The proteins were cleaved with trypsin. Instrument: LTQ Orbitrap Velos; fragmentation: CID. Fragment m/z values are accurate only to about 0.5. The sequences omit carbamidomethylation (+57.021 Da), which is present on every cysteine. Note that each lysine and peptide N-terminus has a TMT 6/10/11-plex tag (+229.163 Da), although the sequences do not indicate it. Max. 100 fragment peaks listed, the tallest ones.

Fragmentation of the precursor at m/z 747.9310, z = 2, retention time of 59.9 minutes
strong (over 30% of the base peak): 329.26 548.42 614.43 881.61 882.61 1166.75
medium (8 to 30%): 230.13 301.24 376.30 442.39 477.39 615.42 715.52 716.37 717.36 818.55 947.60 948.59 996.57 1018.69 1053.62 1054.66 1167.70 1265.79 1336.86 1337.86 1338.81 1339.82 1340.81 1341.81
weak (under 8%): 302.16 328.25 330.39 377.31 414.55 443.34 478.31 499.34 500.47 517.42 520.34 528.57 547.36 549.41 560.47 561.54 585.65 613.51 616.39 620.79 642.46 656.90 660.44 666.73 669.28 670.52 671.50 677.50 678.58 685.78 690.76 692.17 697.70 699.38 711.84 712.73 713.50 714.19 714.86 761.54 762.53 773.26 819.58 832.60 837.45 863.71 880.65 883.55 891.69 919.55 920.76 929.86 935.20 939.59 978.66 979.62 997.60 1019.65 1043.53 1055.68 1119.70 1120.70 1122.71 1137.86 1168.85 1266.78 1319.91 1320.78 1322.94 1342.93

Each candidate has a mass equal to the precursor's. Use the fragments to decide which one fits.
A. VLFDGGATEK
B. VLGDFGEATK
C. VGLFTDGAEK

Best fit: B

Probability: 0.99
Assigned peaks:
mz,ion
301.24,a1
329.26,b1
376.30,y1
377.31,y1 13C
442.39,b2
443.34,b2 13C
477.39,y2
478.31,y2 13C
548.42,y3
549.41,y3 13C
614.43,b4
615.42,b4 13C
660.44,y4-NH3
677.50,y4
678.58,y4 13C
761.54,b5
762.53,b5 13C
818.55,b6
819.58,b6 13C
881.61,y6
882.61,y6 13C
919.55,a7
947.60,b7
948.59,b7 13C
978.66,y7-H2O
996.57,y7
997.60,y7 13C
1018.69,b8
1053.62,y8
1054.66,y8 13C
1119.70,b9
1120.70,b9 13C
1166.75,y9
1167.70,y9 13C